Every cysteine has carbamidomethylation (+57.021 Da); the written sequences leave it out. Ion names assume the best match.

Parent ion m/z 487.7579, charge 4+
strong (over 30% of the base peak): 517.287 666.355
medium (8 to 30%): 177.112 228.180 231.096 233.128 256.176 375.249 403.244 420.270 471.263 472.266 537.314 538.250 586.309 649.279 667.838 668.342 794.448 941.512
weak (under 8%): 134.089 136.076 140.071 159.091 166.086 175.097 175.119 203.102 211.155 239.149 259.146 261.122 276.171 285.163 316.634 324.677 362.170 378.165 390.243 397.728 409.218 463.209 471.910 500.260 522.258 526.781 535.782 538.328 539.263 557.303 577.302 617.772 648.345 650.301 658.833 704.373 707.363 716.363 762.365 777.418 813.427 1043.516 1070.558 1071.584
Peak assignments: y3 +SRK = 390.243, y4 +F = 537.314, y5 +E = 666.355, y6 +K = 794.448, y6²⁺ = 397.728, y7 +F = 941.512, y7²⁺ = 471.263, y8 +E = 1070.558, y8²⁺ = 535.782, y9²⁺ +T = 586.309, y10²⁺ +Y = 667.838, y11²⁺ +P = 716.363, b2 +RV = 256.176, b3 +F = 403.244, b4 +N = 517.287, b4²⁺ = 259.146, y5-H2O = 648.345, y5-H2O²⁺ = 324.677, y8-H2O²⁺ = 526.781, y9-H2O²⁺ = 577.302, y10-H2O²⁺ = 658.833, y11-H2O²⁺ = 707.363, b2-NH3 = 239.149, b4-NH3 = 500.260, a2 = 228.180, a3 = 375.249, int TE-CO = 203.102, int TE = 231.096, int PY-CO = 233.128, int PY = 261.122, int FK = 276.171, int PYT = 362.170, int TEF = 378.165, Y immonium = 136.076, y10²⁺ iso1 = 668.342
Peptide: RVFNPYTEFKEFSRK
Confidence in the match: secure, 99%
PTMs: none
Molecular formula: C91H134N24O24
Precursor mass error: +1.1 ppm
Explained intensity: 73%
From protein: EF-hand domain-containing protein D2 (EFHD2, Q96C19)
Location: 78-92
Taxon: Homo sapiens

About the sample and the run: This sample is of Homo sapiens origin. Sample conditions: material: urine; method: MStern blot, Q Exactive, 75 min gradient, DDA. The peptides come from proteins digested with trypsin. Peptides were fragmented with HCD.